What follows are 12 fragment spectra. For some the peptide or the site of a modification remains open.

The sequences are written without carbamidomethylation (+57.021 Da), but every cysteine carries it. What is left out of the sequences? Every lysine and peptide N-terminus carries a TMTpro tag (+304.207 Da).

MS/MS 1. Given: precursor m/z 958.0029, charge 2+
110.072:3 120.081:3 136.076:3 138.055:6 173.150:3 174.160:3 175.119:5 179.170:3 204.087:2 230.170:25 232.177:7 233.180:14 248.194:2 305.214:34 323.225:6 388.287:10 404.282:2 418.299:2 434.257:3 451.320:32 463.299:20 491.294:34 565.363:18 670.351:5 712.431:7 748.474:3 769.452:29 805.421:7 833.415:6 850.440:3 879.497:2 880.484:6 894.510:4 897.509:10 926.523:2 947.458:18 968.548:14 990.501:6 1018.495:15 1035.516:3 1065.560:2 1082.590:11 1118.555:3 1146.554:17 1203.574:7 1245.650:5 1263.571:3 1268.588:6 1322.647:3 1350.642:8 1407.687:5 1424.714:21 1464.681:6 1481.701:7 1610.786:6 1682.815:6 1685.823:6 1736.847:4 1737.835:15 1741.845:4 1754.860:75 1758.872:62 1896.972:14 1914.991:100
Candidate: unidentified

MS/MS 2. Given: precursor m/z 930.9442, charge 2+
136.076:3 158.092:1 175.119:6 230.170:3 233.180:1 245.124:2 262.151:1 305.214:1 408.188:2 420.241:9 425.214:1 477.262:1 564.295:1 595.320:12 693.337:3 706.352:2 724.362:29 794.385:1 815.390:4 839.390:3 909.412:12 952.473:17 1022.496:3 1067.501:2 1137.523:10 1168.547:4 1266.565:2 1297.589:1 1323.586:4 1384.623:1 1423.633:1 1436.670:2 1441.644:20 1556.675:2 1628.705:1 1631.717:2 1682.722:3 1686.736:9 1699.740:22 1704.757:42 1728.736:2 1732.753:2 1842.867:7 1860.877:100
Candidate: NGSETDIDEGLYSR selected as M+1 [90%]
Share of listed intensity explained: 31%
Assigned peaks:
136.076 3 imm Y
158.092 1 y1-NH3
175.119 6 y1
230.170 3 unassigned
233.180 1 unassigned
245.124 2 y2-NH3
262.151 1 y2
305.214 1 whole tag
408.188 2 y3-NH3
420.241 9 unassigned
425.214 1 y3
477.262 1 unassigned
564.295 1 unassigned
595.320 12 y5
693.337 3 unassigned
706.352 2 y6-H2O
724.362 29 y6
794.385 1 unassigned
815.390 4 unassigned
839.390 3 y7
909.412 12 unassigned
952.473 17 y8
1022.496 3 unassigned
1067.501 2 y9
1137.523 10 unassigned
1168.547 4 y10
1266.565 2 unassigned
1297.589 1 y11
1323.586 4 unassigned
1384.623 1 y12
1423.633 1 y13-H2O
1436.670 2 unassigned
1441.644 20 y13
1556.675 2 unassigned
1628.705 1 unassigned
1631.717 2 unassigned
1682.722 3 unassigned
1686.736 9 unassigned
1699.740 22 unassigned
1704.757 42 unassigned
1728.736 2 unassigned
1732.753 2 unassigned
1842.867 7 unassigned
1860.877 100 unassigned

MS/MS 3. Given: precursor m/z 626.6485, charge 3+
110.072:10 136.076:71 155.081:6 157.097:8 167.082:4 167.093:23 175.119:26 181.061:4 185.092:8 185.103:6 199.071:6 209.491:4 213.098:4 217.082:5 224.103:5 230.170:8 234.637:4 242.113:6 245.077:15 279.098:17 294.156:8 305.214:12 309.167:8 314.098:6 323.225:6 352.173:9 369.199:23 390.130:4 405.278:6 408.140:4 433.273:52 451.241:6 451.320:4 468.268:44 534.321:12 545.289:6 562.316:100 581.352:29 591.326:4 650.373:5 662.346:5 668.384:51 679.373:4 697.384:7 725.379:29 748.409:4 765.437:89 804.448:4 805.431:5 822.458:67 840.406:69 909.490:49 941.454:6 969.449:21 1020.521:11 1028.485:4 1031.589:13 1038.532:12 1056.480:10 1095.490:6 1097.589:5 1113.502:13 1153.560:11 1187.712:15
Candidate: unassigned

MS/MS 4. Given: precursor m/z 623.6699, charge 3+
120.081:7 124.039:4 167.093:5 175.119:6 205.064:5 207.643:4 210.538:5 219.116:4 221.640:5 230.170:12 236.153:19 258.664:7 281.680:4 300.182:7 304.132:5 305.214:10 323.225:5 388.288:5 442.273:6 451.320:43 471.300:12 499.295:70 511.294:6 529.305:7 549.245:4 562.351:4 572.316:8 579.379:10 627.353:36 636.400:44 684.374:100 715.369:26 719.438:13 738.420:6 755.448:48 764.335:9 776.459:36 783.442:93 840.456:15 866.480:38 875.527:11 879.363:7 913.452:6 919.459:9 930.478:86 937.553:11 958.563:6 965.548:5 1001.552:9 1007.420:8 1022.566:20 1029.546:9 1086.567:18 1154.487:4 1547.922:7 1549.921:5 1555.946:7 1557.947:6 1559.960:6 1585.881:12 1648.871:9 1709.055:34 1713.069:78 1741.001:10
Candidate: unidentified

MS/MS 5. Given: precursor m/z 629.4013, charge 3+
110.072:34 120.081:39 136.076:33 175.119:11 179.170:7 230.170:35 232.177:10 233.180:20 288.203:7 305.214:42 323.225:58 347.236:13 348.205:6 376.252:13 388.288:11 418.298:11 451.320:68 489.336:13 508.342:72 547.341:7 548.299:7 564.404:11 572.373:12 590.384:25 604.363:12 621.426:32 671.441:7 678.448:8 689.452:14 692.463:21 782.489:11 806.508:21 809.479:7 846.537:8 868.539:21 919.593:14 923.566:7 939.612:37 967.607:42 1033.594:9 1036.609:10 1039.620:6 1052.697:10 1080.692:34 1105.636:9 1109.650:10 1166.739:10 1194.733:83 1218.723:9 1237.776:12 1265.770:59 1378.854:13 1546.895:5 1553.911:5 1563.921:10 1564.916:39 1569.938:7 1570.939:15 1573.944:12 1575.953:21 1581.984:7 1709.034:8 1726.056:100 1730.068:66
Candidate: ALEKSQGLK [65%]
Assigned peaks:
110.072 34 unassigned
120.081 39 unassigned
136.076 33 unassigned
175.119 11 unassigned
179.170 7 unassigned
230.170 35 unassigned
232.177 10 unassigned
233.180 20 unassigned
288.203 7 unassigned
305.214 42 whole tag
323.225 58 unassigned
347.236 13 unassigned
348.205 6 unassigned
376.252 13 b1
388.288 11 unassigned
418.298 11 unassigned
451.320 68 y1
489.336 13 b2
508.342 72 unassigned
547.341 7 unassigned
548.299 7 unassigned
564.404 11 y2
572.373 12 unassigned
590.384 25 a3
604.363 12 unassigned
621.426 32 y3
671.441 7 unassigned
678.448 8 unassigned
689.452 14 unassigned
692.463 21 unassigned
782.489 11 unassigned
806.508 21 unassigned
809.479 7 unassigned
846.537 8 unassigned
868.539 21 unassigned
919.593 14 unassigned
923.566 7 unassigned
939.612 37 unassigned
967.607 42 unassigned
1033.594 9 unassigned
1036.609 10 unassigned
1039.620 6 unassigned
1052.697 10 unassigned
1080.692 34 unassigned
1105.636 9 unassigned
1109.650 10 unassigned
1166.739 10 unassigned
1194.733 83 unassigned
1218.723 9 unassigned
1237.776 12 a6
1265.770 59 b6
1378.854 13 unassigned
1546.895 5 unassigned
1553.911 5 unassigned
1563.921 10 unassigned
1564.916 39 unassigned
1569.938 7 unassigned
1570.939 15 unassigned
1573.944 12 unassigned
1575.953 21 unassigned
1581.984 7 unassigned
1709.034 8 unassigned
1726.056 100 unassigned
1730.068 66 unassigned

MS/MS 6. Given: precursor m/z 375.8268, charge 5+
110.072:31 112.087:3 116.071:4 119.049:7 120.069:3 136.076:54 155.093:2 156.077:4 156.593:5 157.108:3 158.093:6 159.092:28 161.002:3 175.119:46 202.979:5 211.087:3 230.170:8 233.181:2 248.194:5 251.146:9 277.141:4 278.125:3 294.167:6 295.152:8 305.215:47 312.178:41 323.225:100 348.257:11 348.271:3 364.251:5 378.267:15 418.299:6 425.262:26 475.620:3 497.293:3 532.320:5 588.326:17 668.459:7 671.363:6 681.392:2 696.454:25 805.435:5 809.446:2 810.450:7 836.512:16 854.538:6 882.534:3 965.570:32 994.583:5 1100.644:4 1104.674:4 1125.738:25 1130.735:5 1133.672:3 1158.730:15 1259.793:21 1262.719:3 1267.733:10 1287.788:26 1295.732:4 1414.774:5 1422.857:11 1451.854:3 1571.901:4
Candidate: no confident match

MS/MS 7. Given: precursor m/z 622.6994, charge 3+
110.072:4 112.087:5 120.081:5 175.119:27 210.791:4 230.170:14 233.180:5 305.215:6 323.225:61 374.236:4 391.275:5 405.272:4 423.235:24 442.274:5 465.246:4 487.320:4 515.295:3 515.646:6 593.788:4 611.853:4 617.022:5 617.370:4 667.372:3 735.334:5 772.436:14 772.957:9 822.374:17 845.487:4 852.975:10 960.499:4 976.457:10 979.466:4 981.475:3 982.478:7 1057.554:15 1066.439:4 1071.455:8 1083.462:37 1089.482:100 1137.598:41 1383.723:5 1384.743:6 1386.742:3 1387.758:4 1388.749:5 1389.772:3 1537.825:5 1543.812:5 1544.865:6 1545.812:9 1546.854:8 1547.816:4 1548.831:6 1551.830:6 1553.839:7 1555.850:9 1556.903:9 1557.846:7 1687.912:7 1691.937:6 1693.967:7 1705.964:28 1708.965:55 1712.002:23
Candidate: unassigned

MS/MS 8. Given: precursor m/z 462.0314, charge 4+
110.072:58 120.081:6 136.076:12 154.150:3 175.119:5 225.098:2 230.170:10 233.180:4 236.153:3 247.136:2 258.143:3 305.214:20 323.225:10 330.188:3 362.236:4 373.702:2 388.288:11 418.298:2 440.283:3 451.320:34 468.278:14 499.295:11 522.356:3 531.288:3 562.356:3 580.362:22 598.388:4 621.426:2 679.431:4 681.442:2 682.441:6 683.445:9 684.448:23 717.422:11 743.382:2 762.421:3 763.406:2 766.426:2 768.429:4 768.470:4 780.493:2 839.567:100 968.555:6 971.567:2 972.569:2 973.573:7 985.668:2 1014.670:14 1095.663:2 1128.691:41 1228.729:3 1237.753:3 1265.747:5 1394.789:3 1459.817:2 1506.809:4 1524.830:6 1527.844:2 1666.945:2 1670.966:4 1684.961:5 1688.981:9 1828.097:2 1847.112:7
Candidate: YLKDHEK [70%]
Assigned peaks:
110.072 58 imm H
120.081 6 unassigned
136.076 12 imm Y
154.150 3 unassigned
175.119 5 unassigned
225.098 2 unassigned
230.170 10 unassigned
233.180 4 unassigned
236.153 3 unassigned
247.136 2 unassigned
258.143 3 unassigned
305.214 20 whole tag
323.225 10 unassigned
330.188 3 unassigned
362.236 4 unassigned
373.702 2 unassigned
388.288 11 unassigned
418.298 2 unassigned
440.283 3 a1
451.320 34 y1
468.278 14 b1
499.295 11 unassigned
522.356 3 unassigned
531.288 3 unassigned
562.356 3 y2-H2O
580.362 22 y2
598.388 4 unassigned
621.426 2 unassigned
679.431 4 unassigned
681.442 2 unassigned
682.441 6 unassigned
683.445 9 unassigned
684.448 23 unassigned
717.422 11 y3
743.382 2 unassigned
762.421 3 unassigned
763.406 2 unassigned
766.426 2 unassigned
768.429 4 unassigned
768.470 4 unassigned
780.493 2 unassigned
839.567 100 unassigned
968.555 6 unassigned
971.567 2 unassigned
972.569 2 unassigned
973.573 7 unassigned
985.668 2 a3
1014.670 14 unassigned
1095.663 2 unassigned
1128.691 41 b4
1228.729 3 unassigned
1237.753 3 a5
1265.747 5 b5
1394.789 3 b6
1459.817 2 unassigned
1506.809 4 unassigned
1524.830 6 unassigned
1527.844 2 unassigned
1666.945 2 unassigned
1670.966 4 unassigned
1684.961 5 unassigned
1688.981 9 unassigned
1828.097 2 unassigned
1847.112 7 unassigned

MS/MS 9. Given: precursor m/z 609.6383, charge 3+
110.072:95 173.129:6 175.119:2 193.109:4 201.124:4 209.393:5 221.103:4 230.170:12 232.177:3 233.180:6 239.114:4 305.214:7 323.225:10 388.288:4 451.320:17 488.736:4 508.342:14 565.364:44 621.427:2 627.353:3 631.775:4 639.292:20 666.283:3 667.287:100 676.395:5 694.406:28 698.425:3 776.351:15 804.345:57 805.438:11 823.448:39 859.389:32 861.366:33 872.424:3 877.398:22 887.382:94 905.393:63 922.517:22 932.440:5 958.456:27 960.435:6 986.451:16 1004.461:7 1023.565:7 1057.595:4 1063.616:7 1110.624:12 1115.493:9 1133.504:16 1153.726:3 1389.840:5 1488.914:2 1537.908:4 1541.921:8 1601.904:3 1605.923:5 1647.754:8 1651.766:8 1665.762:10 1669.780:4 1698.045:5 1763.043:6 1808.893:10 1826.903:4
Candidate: unknown

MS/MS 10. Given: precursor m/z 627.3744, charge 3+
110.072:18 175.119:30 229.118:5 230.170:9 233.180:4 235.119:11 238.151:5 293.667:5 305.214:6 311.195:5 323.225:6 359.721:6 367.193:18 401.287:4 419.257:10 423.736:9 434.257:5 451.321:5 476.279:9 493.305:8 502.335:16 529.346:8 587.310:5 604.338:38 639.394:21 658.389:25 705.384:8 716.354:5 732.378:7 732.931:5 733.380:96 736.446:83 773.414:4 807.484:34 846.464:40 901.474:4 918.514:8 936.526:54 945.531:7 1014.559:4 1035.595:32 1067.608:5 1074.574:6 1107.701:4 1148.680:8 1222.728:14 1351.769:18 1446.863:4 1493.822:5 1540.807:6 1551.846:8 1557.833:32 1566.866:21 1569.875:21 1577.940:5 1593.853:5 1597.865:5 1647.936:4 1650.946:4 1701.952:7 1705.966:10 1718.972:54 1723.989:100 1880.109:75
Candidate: EKLQDEILQR [90%]
Share of listed intensity explained: 19%
Assigned peaks:
110.072 18 unassigned
175.119 30 y1
229.118 5 unassigned
230.170 9 unassigned
233.180 4 unassigned
235.119 11 unassigned
238.151 5 unassigned
293.667 5 unassigned
305.214 6 whole tag
311.195 5 unassigned
323.225 6 unassigned
359.721 6 unassigned
367.193 18 unassigned
401.287 4 unassigned
419.257 10 unassigned
423.736 9 unassigned
434.257 5 b1
451.321 5 unassigned
476.279 9 unassigned
493.305 8 unassigned
502.335 16 unassigned
529.346 8 y4
587.310 5 unassigned
604.338 38 unassigned
639.394 21 unassigned
658.389 25 y5
705.384 8 unassigned
716.354 5 unassigned
732.378 7 unassigned
732.931 5 b7^2+
733.380 96 unassigned
736.446 83 unassigned
773.414 4 y6
807.484 34 unassigned
846.464 40 unassigned
901.474 4 y7
918.514 8 unassigned
936.526 54 unassigned
945.531 7 unassigned
1014.559 4 y8
1035.595 32 unassigned
1067.608 5 unassigned
1074.574 6 unassigned
1107.701 4 b4
1148.680 8 unassigned
1222.728 14 b5
1351.769 18 b6
1446.863 4 y9
1493.822 5 unassigned
1540.807 6 unassigned
1551.846 8 unassigned
1557.833 32 unassigned
1566.866 21 unassigned
1569.875 21 unassigned
1577.940 5 b8
1593.853 5 unassigned
1597.865 5 unassigned
1647.936 4 unassigned
1650.946 4 unassigned
1701.952 7 unassigned
1705.966 10 unassigned
1718.972 54 unassigned
1723.989 100 unassigned
1880.109 75 p

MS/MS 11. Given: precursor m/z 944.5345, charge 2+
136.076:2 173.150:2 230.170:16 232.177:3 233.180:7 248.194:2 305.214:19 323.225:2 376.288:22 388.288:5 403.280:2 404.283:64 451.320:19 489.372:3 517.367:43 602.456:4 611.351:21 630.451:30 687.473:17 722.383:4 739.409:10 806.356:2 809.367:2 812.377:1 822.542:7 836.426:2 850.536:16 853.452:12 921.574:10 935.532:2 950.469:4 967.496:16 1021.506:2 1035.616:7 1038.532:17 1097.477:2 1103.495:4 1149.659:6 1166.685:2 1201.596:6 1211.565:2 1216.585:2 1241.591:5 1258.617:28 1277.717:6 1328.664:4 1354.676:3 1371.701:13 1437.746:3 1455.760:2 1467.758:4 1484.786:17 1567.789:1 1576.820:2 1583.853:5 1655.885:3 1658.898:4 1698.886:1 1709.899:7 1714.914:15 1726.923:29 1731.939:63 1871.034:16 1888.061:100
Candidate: VLLGYANNQCK [99%]
Share of listed intensity explained: 72%
Assigned peaks:
136.076 2 imm Y
173.150 2 unassigned
230.170 16 unassigned
232.177 3 unassigned
233.180 7 unassigned
248.194 2 unassigned
305.214 19 whole tag
323.225 2 unassigned
376.288 22 a1
388.288 5 unassigned
403.280 2 unassigned
404.283 64 b1
451.320 19 y1
489.372 3 a2
517.367 43 b2
602.456 4 a3
611.351 21 y2
630.451 30 b3
687.473 17 b4
722.383 4 y3-NH3
739.409 10 y3
806.356 2 unassigned
809.367 2 unassigned
812.377 1 unassigned
822.542 7 a5
836.426 2 y4-NH3
850.536 16 b5
853.452 12 y4
921.574 10 b6
935.532 2 p-H2O^2+
950.469 4 y5-NH3
967.496 16 y5
1021.506 2 y6-NH3
1035.616 7 b7
1038.532 17 y6
1097.477 2 unassigned
1103.495 4 unassigned
1149.659 6 b8
1166.685 2 unassigned
1201.596 6 y7
1211.565 2 unassigned
1216.585 2 unassigned
1241.591 5 y8-NH3
1258.617 28 y8
1277.717 6 b9
1328.664 4 unassigned
1354.676 3 y9-NH3
1371.701 13 y9
1437.746 3 b10
1455.760 2 unassigned
1467.758 4 y10-NH3
1484.786 17 y10
1567.789 1 unassigned
1576.820 2 unassigned
1583.853 5 unassigned
1655.885 3 unassigned
1658.898 4 unassigned
1698.886 1 unassigned
1709.899 7 unassigned
1714.914 15 unassigned
1726.923 29 unassigned
1731.939 63 unassigned
1871.034 16 unassigned
1888.061 100 p

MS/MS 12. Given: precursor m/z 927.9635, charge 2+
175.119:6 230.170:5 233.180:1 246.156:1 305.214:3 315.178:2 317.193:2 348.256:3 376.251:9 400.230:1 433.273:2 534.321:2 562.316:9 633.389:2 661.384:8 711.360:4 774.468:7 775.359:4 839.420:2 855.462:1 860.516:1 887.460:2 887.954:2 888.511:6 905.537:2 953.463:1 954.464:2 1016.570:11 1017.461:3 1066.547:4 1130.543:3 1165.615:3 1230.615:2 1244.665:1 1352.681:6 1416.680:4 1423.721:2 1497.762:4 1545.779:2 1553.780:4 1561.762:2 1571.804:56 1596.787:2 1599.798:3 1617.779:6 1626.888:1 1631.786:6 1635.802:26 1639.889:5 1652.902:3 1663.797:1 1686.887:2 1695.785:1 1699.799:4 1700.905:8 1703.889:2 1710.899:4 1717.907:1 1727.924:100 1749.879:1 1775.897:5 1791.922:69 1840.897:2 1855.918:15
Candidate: AGEVLNQPMM(ox)M(ox)AAR [70%]; else AGEVLNQPM(ox)MM(ox)AAR [10%]; else AGEVLNQPM(ox)M(ox)MAAR [10%]
Assigned peaks, taking the likeliest candidate:
175.119 6 y1
230.170 5 unassigned
233.180 1 unassigned
246.156 1 y2
305.214 3 whole tag
315.178 2 unassigned
317.193 2 y3
348.256 3 a1
376.251 9 b1
400.230 1 y4-CH4SO
433.273 2 b2
534.321 2 a3
562.316 9 b3
633.389 2 a4
661.384 8 b4
711.360 4 unassigned
774.468 7 b5
775.359 4 y7-CH4SO
839.420 2 unassigned
855.462 1 unassigned
860.516 1 a6
887.460 2 unassigned
887.954 2 unassigned
888.511 6 b6
905.537 2 unassigned
953.463 1 unassigned
954.464 2 unassigned
1016.570 11 b7
1017.461 3 y9-CH4SO
1066.547 4 unassigned
1130.543 3 y10-CH4SO
1165.615 3 unassigned
1230.615 2 unassigned
1244.665 1 b9
1352.681 6 unassigned
1416.680 4 unassigned
1423.721 2 unassigned
1497.762 4 unassigned
1545.779 2 b12-CH4SO
1553.780 4 unassigned
1561.762 2 unassigned
1571.804 56 unassigned
1596.787 2 unassigned
1599.798 3 unassigned
1617.779 6 unassigned
1626.888 1 unassigned
1631.786 6 unassigned
1635.802 26 unassigned
1639.889 5 unassigned
1652.902 3 unassigned
1663.797 1 unassigned
1686.887 2 unassigned
1695.785 1 unassigned
1699.799 4 unassigned
1700.905 8 unassigned
1703.889 2 unassigned
1710.899 4 unassigned
1717.907 1 unassigned
1727.924 100 unassigned
1749.879 1 unassigned
1775.897 5 unassigned
1791.922 69 unassigned
1840.897 2 unassigned
1855.918 15 unassigned

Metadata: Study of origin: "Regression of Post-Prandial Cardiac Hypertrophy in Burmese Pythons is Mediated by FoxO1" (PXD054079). Taxon: Python bivittatus. The peptides come from proteins digested with trypsin. The mass spectrometer used for acquisition was Q Exactive HF-X. Fragment peaks have been charge-reduced to 1+ wherever their charge could be determined.